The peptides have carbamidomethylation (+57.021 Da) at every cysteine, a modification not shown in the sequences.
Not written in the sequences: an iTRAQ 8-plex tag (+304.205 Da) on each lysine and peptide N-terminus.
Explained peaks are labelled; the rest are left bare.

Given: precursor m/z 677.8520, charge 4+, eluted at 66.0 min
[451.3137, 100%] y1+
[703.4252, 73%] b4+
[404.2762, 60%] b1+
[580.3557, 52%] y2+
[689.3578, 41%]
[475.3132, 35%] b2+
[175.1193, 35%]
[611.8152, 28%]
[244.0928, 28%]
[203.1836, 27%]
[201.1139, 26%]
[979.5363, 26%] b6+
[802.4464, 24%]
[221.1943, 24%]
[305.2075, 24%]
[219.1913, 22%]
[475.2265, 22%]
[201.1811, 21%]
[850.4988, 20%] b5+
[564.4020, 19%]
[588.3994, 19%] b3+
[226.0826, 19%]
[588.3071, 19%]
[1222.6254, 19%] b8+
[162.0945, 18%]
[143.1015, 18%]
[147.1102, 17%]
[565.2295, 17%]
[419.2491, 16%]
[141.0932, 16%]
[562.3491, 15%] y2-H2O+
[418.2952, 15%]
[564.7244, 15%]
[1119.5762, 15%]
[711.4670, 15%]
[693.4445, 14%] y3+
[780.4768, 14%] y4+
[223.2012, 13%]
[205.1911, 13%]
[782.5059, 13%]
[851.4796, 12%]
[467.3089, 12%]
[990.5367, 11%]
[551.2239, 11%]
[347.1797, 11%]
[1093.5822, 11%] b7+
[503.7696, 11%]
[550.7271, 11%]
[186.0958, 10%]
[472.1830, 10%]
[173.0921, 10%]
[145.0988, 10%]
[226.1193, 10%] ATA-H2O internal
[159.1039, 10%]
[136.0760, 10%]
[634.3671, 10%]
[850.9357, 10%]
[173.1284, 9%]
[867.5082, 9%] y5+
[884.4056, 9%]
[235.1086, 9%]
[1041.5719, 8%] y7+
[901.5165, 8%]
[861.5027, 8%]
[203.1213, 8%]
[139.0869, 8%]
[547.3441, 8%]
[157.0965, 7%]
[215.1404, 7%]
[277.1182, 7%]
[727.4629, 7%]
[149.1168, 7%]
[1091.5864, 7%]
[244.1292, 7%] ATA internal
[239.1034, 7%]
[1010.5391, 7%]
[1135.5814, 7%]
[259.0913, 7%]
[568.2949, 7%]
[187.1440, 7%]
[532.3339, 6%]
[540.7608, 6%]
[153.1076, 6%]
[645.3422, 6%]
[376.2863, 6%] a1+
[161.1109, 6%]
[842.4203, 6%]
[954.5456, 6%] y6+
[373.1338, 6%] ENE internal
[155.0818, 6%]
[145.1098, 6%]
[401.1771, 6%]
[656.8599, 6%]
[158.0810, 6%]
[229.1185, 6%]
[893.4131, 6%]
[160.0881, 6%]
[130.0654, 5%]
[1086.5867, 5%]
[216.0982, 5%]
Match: VALDFENEMATAASSSSLEK (prob. 99%)
Modified residues: only the fixed ones
Elemental formula: C102[13C]14H190N28[15N]2O41S
Error: -1.7 ppm
Backbone bonds with an ion: 15 of 19

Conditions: Derived from Sus scrofa domesticus. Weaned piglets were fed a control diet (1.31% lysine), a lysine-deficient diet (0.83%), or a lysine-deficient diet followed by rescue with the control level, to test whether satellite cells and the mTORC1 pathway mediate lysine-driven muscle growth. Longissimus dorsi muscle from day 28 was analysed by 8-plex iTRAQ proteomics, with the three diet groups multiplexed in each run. Sample details: run type: fraction series; strain: Duroc x Landrace x Large White crossbred; material: longissimus dorsi skeletal muscle; multiplexed diets: control (1.31% lysine), lysine deficiency (0.83% lysine), lysine rescue, pooled reference; fraction: 12. Proteins were subjected to digestion with trypsin. The mass spectrometer used was Orbitrap Fusion, with HCD as the fragmentation method.